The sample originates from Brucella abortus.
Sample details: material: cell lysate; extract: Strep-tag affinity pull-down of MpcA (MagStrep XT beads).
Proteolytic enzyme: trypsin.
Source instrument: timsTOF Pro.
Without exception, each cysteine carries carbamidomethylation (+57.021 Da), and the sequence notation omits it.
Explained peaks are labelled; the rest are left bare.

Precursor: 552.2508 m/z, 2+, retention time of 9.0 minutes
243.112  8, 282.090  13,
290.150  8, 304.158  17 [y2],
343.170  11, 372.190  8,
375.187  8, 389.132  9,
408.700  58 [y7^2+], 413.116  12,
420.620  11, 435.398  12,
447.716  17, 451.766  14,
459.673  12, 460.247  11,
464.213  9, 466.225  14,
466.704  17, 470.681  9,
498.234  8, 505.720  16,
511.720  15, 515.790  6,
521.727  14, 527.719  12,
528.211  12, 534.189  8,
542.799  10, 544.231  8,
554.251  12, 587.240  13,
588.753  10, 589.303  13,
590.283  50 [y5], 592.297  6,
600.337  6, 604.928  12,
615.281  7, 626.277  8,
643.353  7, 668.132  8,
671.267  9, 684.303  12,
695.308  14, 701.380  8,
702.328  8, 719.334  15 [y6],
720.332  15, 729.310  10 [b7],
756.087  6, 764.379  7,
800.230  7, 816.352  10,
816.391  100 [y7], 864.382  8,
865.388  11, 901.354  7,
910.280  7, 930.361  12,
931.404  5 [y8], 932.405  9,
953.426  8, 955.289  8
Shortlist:
1) ATDPESQAER: 99%
Modifications: none; Chemical formula: C43H70N14O20; Calculated mass: 1102.4891 Da; Precursor error: -1.8 ppm; Bonds covered: 6 of 9; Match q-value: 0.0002; Order not shown by the fragments: A1-T2, S6-Q7, E9-R10